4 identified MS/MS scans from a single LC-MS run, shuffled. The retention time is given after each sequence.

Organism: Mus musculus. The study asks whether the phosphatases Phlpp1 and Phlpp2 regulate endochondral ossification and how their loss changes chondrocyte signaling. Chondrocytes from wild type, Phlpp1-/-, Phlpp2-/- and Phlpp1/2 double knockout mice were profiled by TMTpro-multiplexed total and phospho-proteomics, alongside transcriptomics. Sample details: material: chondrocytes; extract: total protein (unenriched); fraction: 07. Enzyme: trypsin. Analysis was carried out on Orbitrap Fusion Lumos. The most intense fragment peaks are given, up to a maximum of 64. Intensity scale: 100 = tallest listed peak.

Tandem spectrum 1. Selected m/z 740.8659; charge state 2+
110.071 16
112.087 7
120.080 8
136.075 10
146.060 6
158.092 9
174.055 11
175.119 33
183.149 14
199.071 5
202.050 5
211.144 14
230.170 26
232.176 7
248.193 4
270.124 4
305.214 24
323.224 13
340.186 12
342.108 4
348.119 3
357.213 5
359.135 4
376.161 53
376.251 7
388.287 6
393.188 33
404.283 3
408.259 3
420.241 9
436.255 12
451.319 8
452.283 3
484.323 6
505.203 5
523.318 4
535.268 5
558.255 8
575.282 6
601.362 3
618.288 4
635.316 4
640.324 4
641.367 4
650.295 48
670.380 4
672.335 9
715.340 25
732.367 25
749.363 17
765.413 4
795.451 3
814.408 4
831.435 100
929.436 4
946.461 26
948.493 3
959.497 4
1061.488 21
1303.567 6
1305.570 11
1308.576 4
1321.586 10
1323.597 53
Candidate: (+304.21)-DDDVPLEW(+31.99)R - 0.90
Marked peaks: y6 = 831.435 | y2-NH3 = 376.161 | b3 = 650.295 | y2 = 393.188 | y1 = 175.119 | y7 = 946.461 | y5 = 732.367 | y5-NH3 = 715.340 | whole tag = 305.214 | y8 = 1061.488 | b4 = 749.363 | int. PL = 211.144 | int. PL-CO = 183.149 | int. PLE = 340.186 | y1-NH3 = 158.092 | b1 = 420.241 | int. PLEW(+31.99) = 558.255 | imm. R-NH3 = 112.087 | y3-NH3 = 505.203 | b2 = 535.268 | y6-NH3 = 814.408 | b6 = 959.497 | y7-NH3 = 929.436 | y4-NH3 = 618.288 | y4 = 635.316 | int. EW(+31.99) = 348.119
Elution time: 74.0 minutes

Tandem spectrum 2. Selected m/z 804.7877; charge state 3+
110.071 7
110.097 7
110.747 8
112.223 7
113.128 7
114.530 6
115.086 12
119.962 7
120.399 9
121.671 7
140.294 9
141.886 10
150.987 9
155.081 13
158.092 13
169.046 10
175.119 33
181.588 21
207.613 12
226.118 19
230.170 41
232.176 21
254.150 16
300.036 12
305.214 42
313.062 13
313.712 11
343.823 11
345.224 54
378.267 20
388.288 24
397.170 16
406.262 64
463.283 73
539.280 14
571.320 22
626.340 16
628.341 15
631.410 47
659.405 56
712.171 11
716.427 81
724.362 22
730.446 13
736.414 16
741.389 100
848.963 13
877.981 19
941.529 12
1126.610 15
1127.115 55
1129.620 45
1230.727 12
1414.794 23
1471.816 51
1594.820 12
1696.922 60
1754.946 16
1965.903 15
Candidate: (+304.21)-TGPVGPQGPSGK(+304.21)P(+15.99)GPEGLR - 0.90
Marked peaks: y7 = 741.389 | b5 = 716.427 | b2 = 463.283 | b1 = 406.262 | y14 = 1696.922 | b4 = 659.405 | y3 = 345.224 | y12 = 1471.816 | a4 = 631.410 | whole tag = 305.214 | y1 = 175.119 | y11 = 1414.794 | y7-NH3 = 724.362 | y5 = 571.320 | a1 = 378.267 | int. PQ = 226.118 | int. P(+15.99)GPE = 397.170 | y12++ = 736.414 | int. GPV = 254.150 | y6 = 628.341 | y14++ = 848.963 | int. GP = 155.081 | y1-NH3 = 158.092 | b7 = 941.529
Elution time: 54.3 minutes

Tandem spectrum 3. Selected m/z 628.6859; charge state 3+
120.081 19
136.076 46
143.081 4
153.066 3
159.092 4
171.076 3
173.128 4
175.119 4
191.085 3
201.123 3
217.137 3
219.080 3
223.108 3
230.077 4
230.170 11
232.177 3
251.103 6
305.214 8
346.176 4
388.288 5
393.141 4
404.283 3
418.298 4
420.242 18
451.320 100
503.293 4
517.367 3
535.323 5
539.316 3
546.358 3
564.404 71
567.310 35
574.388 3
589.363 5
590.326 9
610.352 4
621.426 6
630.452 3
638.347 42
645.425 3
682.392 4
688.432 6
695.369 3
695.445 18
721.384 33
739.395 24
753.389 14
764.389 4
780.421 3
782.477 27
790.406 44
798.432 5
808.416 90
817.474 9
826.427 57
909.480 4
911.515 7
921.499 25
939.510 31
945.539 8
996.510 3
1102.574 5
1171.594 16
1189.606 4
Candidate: (+304.21)-N(+0.98)FATSLYSMIK(+304.21) - 0.99
Marked peaks: y1 = 451.320 | b5-H2O = 808.416 | y2 = 564.404 | b5 = 826.427 | imm. Y = 136.076 | b3 = 638.347 | b2 = 567.310 | b4-H2O = 721.384 | b6 = 939.510 | y4 = 782.477 | b6-H2O = 921.499 | b4 = 739.395 | imm. F = 120.081 | y3 = 695.445 | b1 = 420.242 | b8-H2O = 1171.594 | whole tag = 305.214 | y5 = 945.539 | a6 = 911.515 | int. YS = 251.103 | a5 = 798.432 | b7 = 1102.574 | b8 = 1189.606 | a3 = 610.352 | int. SL-CO = 173.128 | int. SM-CO = 191.085 | a2 = 539.316 | int. SL = 201.123 | int. SM = 219.080 | int. YS-CO = 223.108
Elution time: 114.9 minutes

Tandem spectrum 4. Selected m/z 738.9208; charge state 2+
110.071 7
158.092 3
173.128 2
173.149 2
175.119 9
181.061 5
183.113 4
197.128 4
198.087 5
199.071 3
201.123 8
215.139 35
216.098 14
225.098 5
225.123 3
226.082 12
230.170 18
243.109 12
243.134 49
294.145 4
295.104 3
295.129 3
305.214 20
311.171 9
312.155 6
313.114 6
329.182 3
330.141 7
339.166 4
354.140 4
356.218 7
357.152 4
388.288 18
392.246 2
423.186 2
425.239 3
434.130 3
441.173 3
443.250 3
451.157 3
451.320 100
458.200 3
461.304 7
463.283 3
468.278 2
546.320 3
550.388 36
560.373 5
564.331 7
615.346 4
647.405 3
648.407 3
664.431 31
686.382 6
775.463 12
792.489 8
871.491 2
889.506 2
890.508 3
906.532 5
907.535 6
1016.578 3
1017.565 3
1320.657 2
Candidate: LELSQNQNVK(+304.21) - 0.99
Marked peaks: y1 = 451.320 | b2 = 243.134 | y2 = 550.388 | a2 = 215.139 | y3 = 664.431 | whole tag = 305.214 | int. SQ = 216.098 | int. QN = 243.109 | y4-NH3 = 775.463 | int. LSQ-H2O = 311.171 | y4 = 792.489 | int. LS = 201.123 | b3 = 356.218 | int. SQN = 330.141 | y5 isotope = 907.535 | int. SQ-H2O = 198.087 | y5 = 906.532 | int. NQN = 357.152 | int. LS-H2O = 183.113 | b4-H2O = 425.239 | b4 = 443.250 | int. LSQ = 329.182 | b2-H2O = 225.123 | int. SQNQ = 458.200 | y3-NH3 = 647.405 | y6-NH3 = 1017.565 | y5-NH3 = 889.506 | int. LS-CO = 173.128
Elution time: 49.1 minutes